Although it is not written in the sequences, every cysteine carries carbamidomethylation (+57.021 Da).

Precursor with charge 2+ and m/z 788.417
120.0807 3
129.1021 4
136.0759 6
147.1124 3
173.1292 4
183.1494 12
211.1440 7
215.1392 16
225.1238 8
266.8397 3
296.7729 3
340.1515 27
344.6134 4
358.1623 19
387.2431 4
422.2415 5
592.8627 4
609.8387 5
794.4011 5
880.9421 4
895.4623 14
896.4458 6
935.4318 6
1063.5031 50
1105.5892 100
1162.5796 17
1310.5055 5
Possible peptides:
1) ELDLPITKDEFQK (confidence 99%)
Mods: none
Molecular formula: C71H114N16O24
Bonds covered: 6 of 12
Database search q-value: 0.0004
Organism: Trichoplusia ni
Observed mass: 1574.819 Da
Ion assignments: 120.0807: imm(F) | 129.1021: y1-H2O | 147.1124: y1 | 183.1494: int(LP-CO) | 211.1440: int(LP) | 215.1392: a2 | 225.1238: b2-H2O | 340.1515: b3-H2O | 358.1623: b3 | 422.2415: y3 | 609.8387: y10 2+ | 794.4011: y6 | 895.4623: y7 | 1105.5892: y9

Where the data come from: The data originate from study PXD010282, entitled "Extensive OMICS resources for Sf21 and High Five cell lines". The study's record names Spodoptera frugiperda and Trichoplusia ni. Protease: trypsin. These are deconvoluted peaks, so an ion of higher charge, the precursor included, can appear at its 1+ m/z.